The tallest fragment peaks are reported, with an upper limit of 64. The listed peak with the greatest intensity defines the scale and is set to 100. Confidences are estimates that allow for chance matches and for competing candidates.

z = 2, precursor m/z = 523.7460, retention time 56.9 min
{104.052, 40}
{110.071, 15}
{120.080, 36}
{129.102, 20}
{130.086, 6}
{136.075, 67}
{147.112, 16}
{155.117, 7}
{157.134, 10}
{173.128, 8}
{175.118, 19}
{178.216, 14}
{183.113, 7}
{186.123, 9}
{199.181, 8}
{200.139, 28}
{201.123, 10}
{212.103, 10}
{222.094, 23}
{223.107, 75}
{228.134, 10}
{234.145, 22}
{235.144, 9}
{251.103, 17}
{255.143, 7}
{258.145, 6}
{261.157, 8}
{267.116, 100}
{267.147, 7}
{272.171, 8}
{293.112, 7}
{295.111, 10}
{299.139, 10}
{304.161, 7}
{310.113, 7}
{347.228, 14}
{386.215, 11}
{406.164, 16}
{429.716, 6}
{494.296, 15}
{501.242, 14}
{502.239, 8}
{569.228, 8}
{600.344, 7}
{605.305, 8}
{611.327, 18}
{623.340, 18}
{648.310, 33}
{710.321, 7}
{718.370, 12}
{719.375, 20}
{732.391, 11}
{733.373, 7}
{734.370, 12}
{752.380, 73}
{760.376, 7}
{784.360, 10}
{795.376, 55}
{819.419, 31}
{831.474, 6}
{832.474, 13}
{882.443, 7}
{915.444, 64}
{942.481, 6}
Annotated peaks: y(1) (147.112), y(2) (234.145), y(3) (347.228), y(4) (494.296), y(5) (623.340), y(6) (752.380), y(7) (915.444), b(2) (295.111), y(1)-H2O (129.102), y(1)-NH3 (130.086), y(6)-H2O (734.370), a(2) (267.116), LS-CO internal (173.128), LS-H2O internal (183.113), LS internal (201.123), FL internal (261.157), YE internal (293.112), M immonium (104.052), F immonium (120.080), Y immonium (136.075)
Best match: MYEEFLSK
Assignment confidence: confident
Competing matches: nothing close
Mods: none; Chemical formula: C48H71N9O15S; Monoisotopic mass: 1045.4790 Da; Precursor error: -1.5 ppm; Share of listed intensity explained: 47%; Bond coverage: 7 of 7; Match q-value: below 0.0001; Stretches of unproven order: none
Probably co-isolated: SYFFDNPR, charge 2, m/z 523.24; its peaks: y(1) (175.118), b(2) (251.103), y(2) (272.171), y(3) (386.215), y(4) (501.242), y(5) (648.310), y(6) (795.376)

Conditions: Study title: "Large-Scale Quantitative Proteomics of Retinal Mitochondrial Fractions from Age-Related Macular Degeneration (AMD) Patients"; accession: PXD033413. The material is from Homo sapiens. Conditions of this sample: material: retinal pigment epithelium, organelle-enriched fraction; clinical group: early AMD (Minnesota Grading System stage 2). Digestion enzyme: trypsin. The mass spectrometer used for acquisition was Orbitrap Fusion Lumos.